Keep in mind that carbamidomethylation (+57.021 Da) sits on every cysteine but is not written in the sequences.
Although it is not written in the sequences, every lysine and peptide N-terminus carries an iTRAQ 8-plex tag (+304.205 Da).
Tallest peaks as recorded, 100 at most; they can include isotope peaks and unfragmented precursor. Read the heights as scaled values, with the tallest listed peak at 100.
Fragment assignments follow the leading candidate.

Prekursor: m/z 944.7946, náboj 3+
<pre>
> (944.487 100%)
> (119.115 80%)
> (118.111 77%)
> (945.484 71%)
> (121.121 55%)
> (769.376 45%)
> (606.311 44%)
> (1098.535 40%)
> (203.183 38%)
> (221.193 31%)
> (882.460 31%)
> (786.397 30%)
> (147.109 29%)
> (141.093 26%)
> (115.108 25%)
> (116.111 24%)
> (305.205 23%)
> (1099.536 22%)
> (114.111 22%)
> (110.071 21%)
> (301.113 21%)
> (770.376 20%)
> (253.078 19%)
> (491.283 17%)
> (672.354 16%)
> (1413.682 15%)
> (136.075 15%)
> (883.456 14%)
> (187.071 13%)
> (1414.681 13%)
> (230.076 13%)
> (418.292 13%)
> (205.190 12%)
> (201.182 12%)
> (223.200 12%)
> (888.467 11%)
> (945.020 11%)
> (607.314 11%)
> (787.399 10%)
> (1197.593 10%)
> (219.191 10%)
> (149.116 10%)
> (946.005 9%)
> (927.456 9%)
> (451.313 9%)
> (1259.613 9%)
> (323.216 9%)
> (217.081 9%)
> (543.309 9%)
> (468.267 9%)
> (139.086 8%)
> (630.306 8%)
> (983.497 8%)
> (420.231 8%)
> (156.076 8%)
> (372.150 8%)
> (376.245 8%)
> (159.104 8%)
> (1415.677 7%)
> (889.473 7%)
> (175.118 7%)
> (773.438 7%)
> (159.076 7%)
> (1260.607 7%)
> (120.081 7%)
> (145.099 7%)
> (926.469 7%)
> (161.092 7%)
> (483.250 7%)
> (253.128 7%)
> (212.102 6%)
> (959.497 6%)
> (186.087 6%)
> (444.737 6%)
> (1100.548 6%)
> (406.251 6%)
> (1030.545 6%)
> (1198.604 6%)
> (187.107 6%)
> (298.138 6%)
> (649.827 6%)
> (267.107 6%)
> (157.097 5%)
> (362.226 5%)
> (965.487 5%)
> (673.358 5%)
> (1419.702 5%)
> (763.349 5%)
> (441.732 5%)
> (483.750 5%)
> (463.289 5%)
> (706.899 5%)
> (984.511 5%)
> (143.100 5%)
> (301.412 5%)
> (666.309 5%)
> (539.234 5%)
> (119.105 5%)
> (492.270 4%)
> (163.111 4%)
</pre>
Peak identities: 114.111: tag reporter, 115.108: tag reporter, 116.111: tag reporter, 118.111: tag reporter, 119.105: tag reporter, 119.115: tag reporter, 121.121: tag reporter, 136.075: immonium Y, 161.092: y2, 301.113: int. AND, 372.150: y4-H2O, 463.289: a1, 491.283: b1, 606.311: b2, 607.314: b2+i, 769.376: b3, 770.376: b3+i, 773.438: int. PNKE, 882.460: b4, 883.456: b4+i, 888.467: int. PNKED, 889.473: int. PNKED+i, 959.497: int. PNKEDA, 965.487: b5-H2O, 983.497: b5, 1098.535: b6, 1099.536: b6+i, 1100.548: b6+2i, 1197.593: b7, 1198.604: b7+i, 1413.682: b9, 1414.681: b9+i, 1415.677: b9+2i, 1419.702: y11
Assignment: WDYITDVTDPNKEDAANDAA (prob. 0.90)
Modifications: only the fixed ones | Elemental formula: C109[13C]14H186N30[15N]2O44 | Theoretical neutral mass: 2831.3711 Da | Matched intensity: 46% | Backbone bonds with an ion: 9 of 19 | Species: Penaeus vannamei | Measured neutral mass: 2831.362 Da | Cleavage: one end was not made by the enzyme | Order taken from the database: T8-D9, P10-D18

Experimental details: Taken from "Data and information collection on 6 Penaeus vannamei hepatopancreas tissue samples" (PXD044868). The sample under study is from Penaeus vannamei. Protease used: trypsin. Spectra were acquired on Q Exactive HF.